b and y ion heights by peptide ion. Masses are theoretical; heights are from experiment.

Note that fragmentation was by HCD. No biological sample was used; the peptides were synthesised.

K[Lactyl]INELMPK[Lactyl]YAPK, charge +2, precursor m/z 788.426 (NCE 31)
147.113 | 17.97% (y(1))
244.166 | 55.76% (y(2))
314.207 | 55.81% (b(2))
315.203 | 42.53% (y(3))
388.221 | 1.31% (y(6)²⁺)
428.250 | 26.83% (b(3))
478.266 | 39.50% (y(4))
557.293 | 41.85% (b(4))
670.377 | 14.87% (b(5))
678.382 | 7.39% (y(5))
688.368 | 11.66% (y(11)²⁺)
715.373 | 0.92% (b(11)²⁺)
775.435 | 100.00% (y(6))
801.417 | 7.67% (b(6))
906.475 | 63.77% (y(7))
1019.559 | 30.76% (y(8))
1098.586 | 1.14% (b(8))
1148.602 | 20.94% (y(9))
1261.650 | 0.56% (b(9))
1262.645 | 68.21% (y(10))
1332.687 | 0.63% (b(10))
1375.729 | 5.01% (y(11))

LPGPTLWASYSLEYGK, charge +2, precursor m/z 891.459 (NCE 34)
147.113 | 28.56% (y(1))
204.134 | 63.72% (y(2))
211.144 | 18.05% (b(2))
268.166 | 10.79% (b(3))
367.198 | 92.48% (y(3))
466.266 | 35.16% (b(5))
496.240 | 31.25% (y(4))
579.350 | 8.54% (b(6))
609.324 | 20.30% (y(5))
696.356 | 27.03% (y(6))
757.880 | 9.95% (y(13)²⁺)
765.429 | 8.13% (b(7))
786.391 | 2.97% (y(14)²⁺)
834.917 | 38.79% (y(15)²⁺)
836.466 | 11.99% (b(8))
859.420 | 77.15% (y(7))
923.499 | 8.31% (b(9))
946.452 | 50.34% (y(8))
1017.489 | 79.74% (y(9))
1086.562 | 5.82% (b(10))
1173.594 | 14.59% (b(11))
1203.568 | 100.00% (y(10))
1286.678 | 2.86% (b(12))
1316.652 | 27.71% (y(11))
1415.721 | 7.44% (b(13))
1417.700 | 13.20% (y(12))
1514.753 | 9.29% (y(13))
1571.774 | 32.45% (y(14))
1668.827 | 2.96% (y(15))

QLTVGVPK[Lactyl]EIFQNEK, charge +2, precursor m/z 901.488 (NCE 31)
147.113 | 15.20% (y(1))
242.150 | 76.07% (b(2))
343.198 | 37.48% (b(3))
390.198 | 15.23% (y(3))
454.230 | 8.78% (y(7)²⁺)
499.287 | 17.10% (b(5))
518.257 | 25.10% (y(4))
598.356 | 13.81% (b(6))
602.814 | 27.27% (y(9)²⁺)
665.325 | 51.95% (y(5))
778.409 | 14.20% (y(6))
837.459 | 0.62% (y(14)²⁺)
895.525 | 0.64% (b(8))
907.452 | 13.29% (y(7))
1107.568 | 2.05% (y(8))
1204.621 | 100.00% (y(9))
1303.689 | 3.02% (y(10))
1360.711 | 21.01% (y(11))
1459.779 | 3.33% (y(12))
1560.827 | 2.15% (y(13))

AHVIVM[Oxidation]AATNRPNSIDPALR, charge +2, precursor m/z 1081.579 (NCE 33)
175.119 | 8.52% (y(1))
209.103 | 5.60% (b(2))
288.203 | 0.52% (y(2))
308.172 | 7.60% (b(3))
421.256 | 3.78% (b(4))
456.293 | 100.00% (y(4))
520.324 | 2.30% (b(5))
571.320 | 0.64% (y(5))
626.841 | 0.50% (y(11)²⁺)
667.360 | 1.44% (b(6))
738.397 | 0.79% (b(7))
748.402 | 0.42% (y(14)²⁺)
853.936 | 0.36% (b(16)²⁺)
982.532 | 2.89% (y(9))
1180.625 | 0.43% (b(11))
1478.753 | 0.98% (b(14))
1642.833 | 33.94% (y(15))
1706.864 | 10.28% (b(16))

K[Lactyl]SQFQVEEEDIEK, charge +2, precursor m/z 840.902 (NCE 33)
147.113 | 32.76% (y(1))
276.155 | 15.88% (y(2))
288.155 | 29.76% (b(2))
389.239 | 17.46% (y(3))
416.214 | 100.00% (b(3))
504.266 | 23.00% (y(4))
563.282 | 17.27% (b(4))
633.298 | 16.48% (y(10)²⁺)
633.309 | 16.48% (y(5))
691.341 | 6.61% (b(5))
762.352 | 29.20% (y(6))
891.394 | 48.78% (y(7))
990.463 | 46.22% (y(8))
1118.521 | 29.44% (y(9))
1265.590 | 43.26% (y(10))
1393.648 | 12.54% (y(11))
1480.680 | 16.78% (y(12))

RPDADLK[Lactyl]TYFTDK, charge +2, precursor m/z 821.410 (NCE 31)
147.113 | 91.11% (y(1))
254.161 | 61.23% (b(2))
262.140 | 68.90% (y(2))
363.187 | 100.00% (y(3))
369.188 | 45.46% (b(3))
434.730 | 4.95% (b(7)²⁺)
440.225 | 7.15% (b(4))
485.254 | 26.44% (b(8)²⁺)
510.256 | 44.70% (y(4))
544.287 | 6.56% (y(8)²⁺)
555.252 | 36.23% (b(5))
668.336 | 6.16% (b(6))
673.319 | 12.73% (y(5))
690.843 | 3.29% (b(11)²⁺)
774.367 | 13.68% (y(6))
868.452 | 39.06% (b(7))
969.500 | 22.60% (b(8))
1132.563 | 41.89% (b(9))
1202.594 | 6.73% (y(9))
1273.631 | 14.32% (y(10))
1279.632 | 26.95% (b(10))
1380.679 | 13.71% (b(11))
1485.711 | 0.91% (y(12))
1495.706 | 30.37% (b(12))

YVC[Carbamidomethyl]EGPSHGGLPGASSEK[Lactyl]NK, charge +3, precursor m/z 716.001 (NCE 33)
147.113 | 6.95% (y(1))
261.156 | 19.31% (y(2))
263.139 | 25.63% (b(2))
339.177 | 0.88% (y(5)²⁺)
461.272 | 19.29% (y(3))
495.249 | 55.96% (y(9)²⁺)
551.791 | 0.83% (y(10)²⁺)
590.314 | 7.98% (y(4))
608.812 | 6.06% (y(12)²⁺)
609.234 | 0.96% (b(5))
677.341 | 22.07% (y(13)²⁺)
677.346 | 22.07% (y(5))
720.857 | 0.65% (y(14)²⁺)
764.378 | 27.44% (y(6))
769.384 | 6.24% (y(15)²⁺)
797.895 | 23.84% (y(16)²⁺)
835.416 | 15.41% (y(7))
862.416 | 11.44% (y(17)²⁺)
892.437 | 37.13% (y(8))
987.399 | 2.48% (b(9))
989.490 | 100.00% (y(9))
1044.420 | 1.74% (b(10))
1102.574 | 3.69% (y(10))
1159.595 | 4.83% (y(11))
1216.617 | 24.07% (y(12))
1353.676 | 4.36% (y(13))
1537.760 | 0.83% (y(15))
1594.782 | 1.25% (y(16))

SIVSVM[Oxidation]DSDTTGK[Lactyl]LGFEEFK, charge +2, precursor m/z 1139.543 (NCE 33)
147.113 | 23.86% (y(1))
294.181 | 34.03% (y(2))
423.224 | 17.71% (y(3))
552.266 | 30.76% (y(4))
699.335 | 23.66% (y(5))
756.356 | 100.00% (y(6))
869.440 | 68.99% (y(7))
1069.556 | 16.44% (y(8))
1126.578 | 48.44% (y(9))
1227.626 | 31.13% (y(10))
1328.673 | 26.56% (y(11))
1443.700 | 16.35% (y(12))
1530.732 | 24.35% (y(13))
1645.759 | 28.74% (y(14))
1792.795 | 10.03% (y(15))

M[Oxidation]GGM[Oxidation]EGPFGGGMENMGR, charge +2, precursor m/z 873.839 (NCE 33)
175.119 | 12.19% (y(1))
205.064 | 24.48% (b(2))
232.140 | 15.59% (y(2))
262.086 | 23.12% (b(3))
363.181 | 8.26% (y(3))
409.121 | 16.24% (b(4))
477.224 | 18.16% (y(4))
528.224 | 1.22% (y(10)²⁺)
538.164 | 7.26% (b(5))
576.750 | 6.79% (y(11)²⁺)
595.185 | 5.17% (b(6))
605.261 | 3.91% (y(12)²⁺)
606.266 | 14.26% (y(5))
669.782 | 1.25% (y(13)²⁺)
737.307 | 6.66% (y(6))
794.328 | 17.85% (y(7))
839.306 | 1.66% (b(8))
851.350 | 37.43% (y(8))
908.371 | 100.00% (y(9))
1055.440 | 19.67% (y(10))
1152.492 | 93.85% (y(11))
1209.514 | 93.80% (y(12))
1338.557 | 33.81% (y(13))
1485.592 | 2.55% (y(14))
1599.635 | 1.40% (y(16))

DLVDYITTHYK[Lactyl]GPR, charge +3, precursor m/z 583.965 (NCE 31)
175.119 | 84.13% (y(1))
229.118 | 100.00% (b(2))
265.158 | 1.51% (y(4)²⁺)
328.187 | 7.57% (b(3))
329.193 | 28.34% (y(3))
415.219 | 15.93% (y(6)²⁺)
443.214 | 8.22% (b(4))
465.743 | 8.62% (y(7)²⁺)
516.267 | 21.69% (y(8)²⁺)
529.309 | 13.17% (y(4))
572.809 | 7.08% (y(9)²⁺)
606.277 | 6.07% (b(5))
611.293 | 2.48% (b(10)²⁺)
654.341 | 39.79% (y(10)²⁺)
692.373 | 26.05% (y(5))
711.854 | 48.56% (y(11)²⁺)
719.361 | 1.63% (b(6))
761.388 | 27.78% (y(12)²⁺)
817.930 | 1.16% (y(13)²⁺)
829.432 | 41.92% (y(6))
930.479 | 29.74% (y(7))
1031.527 | 48.97% (y(8))
1144.611 | 10.28% (y(9))
1422.701 | 1.49% (y(11))